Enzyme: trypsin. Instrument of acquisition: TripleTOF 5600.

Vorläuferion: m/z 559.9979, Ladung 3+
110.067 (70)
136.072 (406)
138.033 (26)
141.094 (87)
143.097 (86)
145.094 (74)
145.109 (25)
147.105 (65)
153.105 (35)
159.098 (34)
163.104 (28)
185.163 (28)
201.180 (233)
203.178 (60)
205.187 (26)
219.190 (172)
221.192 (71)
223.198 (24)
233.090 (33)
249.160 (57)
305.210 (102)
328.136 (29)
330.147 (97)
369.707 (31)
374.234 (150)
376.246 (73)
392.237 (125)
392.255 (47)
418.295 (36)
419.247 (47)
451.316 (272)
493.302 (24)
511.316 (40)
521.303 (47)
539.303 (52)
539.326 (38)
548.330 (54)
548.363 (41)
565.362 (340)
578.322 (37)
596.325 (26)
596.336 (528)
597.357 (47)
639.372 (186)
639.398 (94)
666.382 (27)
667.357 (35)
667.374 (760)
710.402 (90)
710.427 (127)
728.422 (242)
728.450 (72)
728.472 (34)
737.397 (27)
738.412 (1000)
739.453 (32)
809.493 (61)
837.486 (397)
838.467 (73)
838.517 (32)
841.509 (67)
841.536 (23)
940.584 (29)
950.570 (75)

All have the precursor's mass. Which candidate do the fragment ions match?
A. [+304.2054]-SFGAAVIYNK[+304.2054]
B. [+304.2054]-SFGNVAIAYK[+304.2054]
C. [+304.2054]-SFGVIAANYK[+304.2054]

A.

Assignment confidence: very strong, 99%
Assigned peaks:
  738.41 b5
  667.37 b4
  596.34 b3
  837.49 b6
  565.36 y2
  451.32 y1
  728.42 y3
  392.24 b1
  305.21 intact tag
  950.57 b7
  841.51 y4
  548.33 y2-NH3
  539.30 b2
  521.30 b2-H2O
  511.32 a2
  578.32 b3-H2O
  940.58 y5